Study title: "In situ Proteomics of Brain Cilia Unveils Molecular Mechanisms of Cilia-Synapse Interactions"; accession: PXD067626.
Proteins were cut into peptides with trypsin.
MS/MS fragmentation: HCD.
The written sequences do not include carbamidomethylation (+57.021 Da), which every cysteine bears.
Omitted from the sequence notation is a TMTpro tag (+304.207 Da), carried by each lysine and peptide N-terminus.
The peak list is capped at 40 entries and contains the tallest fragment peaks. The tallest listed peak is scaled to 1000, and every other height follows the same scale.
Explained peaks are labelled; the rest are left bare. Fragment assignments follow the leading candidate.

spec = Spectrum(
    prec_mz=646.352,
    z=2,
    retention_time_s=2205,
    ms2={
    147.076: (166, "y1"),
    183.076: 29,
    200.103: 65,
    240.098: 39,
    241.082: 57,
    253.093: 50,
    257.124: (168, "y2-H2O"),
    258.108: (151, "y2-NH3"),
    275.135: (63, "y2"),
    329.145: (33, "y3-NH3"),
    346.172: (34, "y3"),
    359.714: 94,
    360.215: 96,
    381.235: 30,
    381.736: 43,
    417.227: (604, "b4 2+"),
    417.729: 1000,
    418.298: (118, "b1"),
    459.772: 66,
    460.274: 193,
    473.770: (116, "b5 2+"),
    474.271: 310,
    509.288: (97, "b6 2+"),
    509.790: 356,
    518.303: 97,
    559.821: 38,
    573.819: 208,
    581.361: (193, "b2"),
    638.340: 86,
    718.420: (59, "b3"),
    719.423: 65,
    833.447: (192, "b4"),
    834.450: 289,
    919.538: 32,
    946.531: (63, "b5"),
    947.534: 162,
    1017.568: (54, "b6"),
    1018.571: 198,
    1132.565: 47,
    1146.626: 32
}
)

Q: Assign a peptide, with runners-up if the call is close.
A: LYHDIAQQ, very strong

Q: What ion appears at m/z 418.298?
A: At m/z 418.298: b1, corresponding to the first residue (L), charge 1+.

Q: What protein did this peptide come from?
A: Eukaryotic translation initiation factor 3 subunit A (Eif3a, P23116), residues 173 to 180.

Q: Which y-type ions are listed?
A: y1, y2 and y3.